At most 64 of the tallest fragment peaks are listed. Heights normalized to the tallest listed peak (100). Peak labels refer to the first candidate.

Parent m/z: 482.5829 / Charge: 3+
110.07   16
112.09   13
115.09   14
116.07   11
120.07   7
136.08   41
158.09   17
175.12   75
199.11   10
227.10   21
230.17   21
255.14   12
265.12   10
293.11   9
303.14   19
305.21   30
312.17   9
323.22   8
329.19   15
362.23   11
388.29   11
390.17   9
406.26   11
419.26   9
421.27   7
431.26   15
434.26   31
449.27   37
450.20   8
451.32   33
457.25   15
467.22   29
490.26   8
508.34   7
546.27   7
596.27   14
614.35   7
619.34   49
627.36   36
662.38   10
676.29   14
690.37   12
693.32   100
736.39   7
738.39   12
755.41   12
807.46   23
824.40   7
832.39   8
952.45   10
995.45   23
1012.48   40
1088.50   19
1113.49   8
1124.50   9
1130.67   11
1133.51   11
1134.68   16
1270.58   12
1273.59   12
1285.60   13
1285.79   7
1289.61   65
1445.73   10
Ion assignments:
112.09,imm(R-NH3)
136.08,imm(Y)
158.09,y1-NH3
175.12,y1
305.21,tag ion
390.17,PEY internal
406.26,a1
434.26,b1
450.20,y3-NH3
467.22,y3
490.26,b5++
546.27,YRPE internal
596.27,y4
676.29,y5-NH3
693.32,y5
736.39,b3-NH3
832.39,y6-NH3
995.45,y7-NH3
1012.48,y7
1445.73,precursor
Matches: {"[TMTpro]-EYRPEYER": 0.99}
PTMs: a TMTpro tag on the N-terminus
Formula: C58[13C]7H97N15[15N]2O20
Precursor error: -0.2 ppm
Matched intensity: 42%
From protein: GPN-loop GTPase 1 (Gpn1, Q8VCE2)
Location: 268-275
Observed mass: 1444.727 Da
Order not shown by the fragments: Y2-R3, Y6-E7

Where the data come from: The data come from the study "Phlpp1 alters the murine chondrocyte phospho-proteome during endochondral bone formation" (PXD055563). Sample organism: Mus musculus. Protease used: trypsin. The mass spectrometer used for acquisition was Orbitrap Fusion Lumos.